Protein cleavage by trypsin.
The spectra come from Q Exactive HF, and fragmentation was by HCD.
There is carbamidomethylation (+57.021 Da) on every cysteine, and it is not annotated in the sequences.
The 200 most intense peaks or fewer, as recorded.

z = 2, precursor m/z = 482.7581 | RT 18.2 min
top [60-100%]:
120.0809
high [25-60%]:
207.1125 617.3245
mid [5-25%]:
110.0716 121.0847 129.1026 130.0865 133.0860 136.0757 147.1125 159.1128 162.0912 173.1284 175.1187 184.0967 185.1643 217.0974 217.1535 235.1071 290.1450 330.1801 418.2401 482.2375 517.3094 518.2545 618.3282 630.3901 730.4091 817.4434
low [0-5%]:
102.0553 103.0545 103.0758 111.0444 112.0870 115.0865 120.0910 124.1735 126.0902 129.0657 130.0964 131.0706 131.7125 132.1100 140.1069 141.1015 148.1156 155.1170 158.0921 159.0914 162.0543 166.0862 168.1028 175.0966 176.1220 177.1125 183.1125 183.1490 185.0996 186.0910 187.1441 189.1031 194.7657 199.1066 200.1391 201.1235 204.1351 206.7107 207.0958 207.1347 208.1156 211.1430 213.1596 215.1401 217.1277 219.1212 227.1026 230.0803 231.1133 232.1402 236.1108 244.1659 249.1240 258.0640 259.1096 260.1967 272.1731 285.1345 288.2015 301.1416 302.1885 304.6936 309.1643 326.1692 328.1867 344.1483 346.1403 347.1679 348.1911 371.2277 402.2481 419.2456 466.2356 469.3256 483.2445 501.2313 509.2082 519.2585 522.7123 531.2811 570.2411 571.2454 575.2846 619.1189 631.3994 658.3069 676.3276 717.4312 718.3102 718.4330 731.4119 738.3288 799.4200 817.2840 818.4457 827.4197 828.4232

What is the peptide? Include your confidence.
{"FSIVK[+100.0160]DR": "strong"}

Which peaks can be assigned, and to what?
175.1187 = y1, 290.1450 = y2, 518.2545 = y3, 617.3245 = y4, 309.1643 = y4²⁺, 730.4091 = y5, 817.4434 = y6, 235.1071 = b2, 348.1911 = b3, 158.0921 = y1-NH3, 501.2313 = y3-NH3, 217.0974 = b2-H2O, 330.1801 = b3-H2O, 207.1125 = a2, 173.1284 = internal-SI-CO, 183.1125 = internal-SI-H2O, 185.1643 = internal-IV-CO, 201.1235 = internal-SI, 213.1596 = internal-IV, 328.1867 = internal-VK[+100.0160], 112.0870 = imm. R-NH3, 120.0809 = imm. F, 121.0847 = imm. F 13C, 176.1220 = y1 13C, 208.1156 = a2 13C, 236.1108 = b2 13C, 519.2585 = y3 13C, 618.3282 = y4 13C, 731.4119 = y5 13C, 818.4457 = y6 13C

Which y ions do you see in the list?
y1, y2, y3, y4, y5 and y6.